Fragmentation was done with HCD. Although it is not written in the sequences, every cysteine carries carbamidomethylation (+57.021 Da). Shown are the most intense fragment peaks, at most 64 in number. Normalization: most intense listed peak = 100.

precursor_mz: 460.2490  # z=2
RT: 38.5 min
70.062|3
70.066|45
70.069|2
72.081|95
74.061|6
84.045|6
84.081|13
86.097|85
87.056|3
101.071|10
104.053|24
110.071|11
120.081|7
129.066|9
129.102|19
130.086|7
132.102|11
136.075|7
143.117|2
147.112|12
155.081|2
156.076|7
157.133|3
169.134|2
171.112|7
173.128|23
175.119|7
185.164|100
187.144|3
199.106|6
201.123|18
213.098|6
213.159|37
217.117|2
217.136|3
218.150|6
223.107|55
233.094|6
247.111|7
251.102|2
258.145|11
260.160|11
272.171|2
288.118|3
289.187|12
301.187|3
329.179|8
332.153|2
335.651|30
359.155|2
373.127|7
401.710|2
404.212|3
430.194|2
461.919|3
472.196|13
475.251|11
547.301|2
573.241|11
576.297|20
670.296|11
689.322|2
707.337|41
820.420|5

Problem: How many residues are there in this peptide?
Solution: Its length is 9 residues.

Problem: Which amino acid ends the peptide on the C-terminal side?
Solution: K = lysine.

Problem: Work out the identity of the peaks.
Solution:
- 72.081: imm. V
- 74.061: imm. T
- 84.081: imm. K-NH3
- 86.097: imm. L/I
- 104.053: imm. M
- 129.102: y1-H2O
- 130.086: y1-NH3
- 147.112: y1
- 185.164: a2
- 201.123: y2-NH3
- 213.159: b2
- 218.150: y2
- 233.094: internal-MT
- 288.118: internal-TAD
- 289.187: y3
- 359.155: internal-TADA
- 401.710: y8-H2O^2
- 404.212: y4
- 475.251: y5
- 576.297: y6
- 689.322: y7-H2O
- 707.337: y7
- 820.420: y8

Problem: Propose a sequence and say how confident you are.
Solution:
  VLMTADAAK [99%]

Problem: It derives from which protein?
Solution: Acetyl-CoA acetyltransferase, mitochondrial (ACAT1, P24752), residues 294 to 302.

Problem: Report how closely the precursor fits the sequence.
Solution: The theoretical value, m/z 460.2495, yields a relative error of -1.1 ppm.

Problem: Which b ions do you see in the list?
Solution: b2.

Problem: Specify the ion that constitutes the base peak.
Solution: m/z 185.164 is identified as a2, representing the first 2 residues (VL), charge 1+, minus CO.